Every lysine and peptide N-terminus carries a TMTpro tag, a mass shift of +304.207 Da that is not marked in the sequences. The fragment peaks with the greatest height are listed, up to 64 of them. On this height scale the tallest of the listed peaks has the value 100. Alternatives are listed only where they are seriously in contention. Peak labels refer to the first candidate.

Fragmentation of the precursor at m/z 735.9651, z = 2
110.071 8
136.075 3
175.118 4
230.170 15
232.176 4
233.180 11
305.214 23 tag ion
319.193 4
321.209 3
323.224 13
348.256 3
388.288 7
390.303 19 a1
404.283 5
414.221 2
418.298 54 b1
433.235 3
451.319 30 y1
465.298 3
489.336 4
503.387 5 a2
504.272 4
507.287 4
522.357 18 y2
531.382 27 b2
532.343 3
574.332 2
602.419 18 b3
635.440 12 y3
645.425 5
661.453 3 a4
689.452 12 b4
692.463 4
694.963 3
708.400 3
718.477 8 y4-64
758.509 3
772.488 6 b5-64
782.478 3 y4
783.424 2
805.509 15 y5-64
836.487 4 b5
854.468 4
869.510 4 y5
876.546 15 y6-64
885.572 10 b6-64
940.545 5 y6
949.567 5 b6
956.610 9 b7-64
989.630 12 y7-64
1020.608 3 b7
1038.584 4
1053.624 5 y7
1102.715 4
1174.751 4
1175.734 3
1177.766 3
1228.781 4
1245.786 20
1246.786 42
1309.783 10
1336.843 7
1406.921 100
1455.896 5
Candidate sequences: {"LLASM(+15.99)LAK": "99%"}
Elemental formula: C54[13C]14H121N11[15N]4O17S
Monoisotopic mass: 1469.9137 Da
Precursor error: +1.3 ppm
Intensity explained: 50%
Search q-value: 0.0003
Source protein: Phosphoribosyl pyrophosphate synthase-associated protein 1 (Prpsap1, Q9D0M1)
Protein positions: 117-124
Taxon: Mus musculus
Observed mass: 1469.916 Da
Stretches of unproven order: none

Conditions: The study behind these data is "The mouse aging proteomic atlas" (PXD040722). Taxonomy: Mus musculus. Experimental condition: strain: C57BL/6J; genotype: wild type; mixed in run: ages 6, 15, 24 and 30 months. Protein digestion was performed with trypsin. Instrument = Orbitrap Fusion Lumos.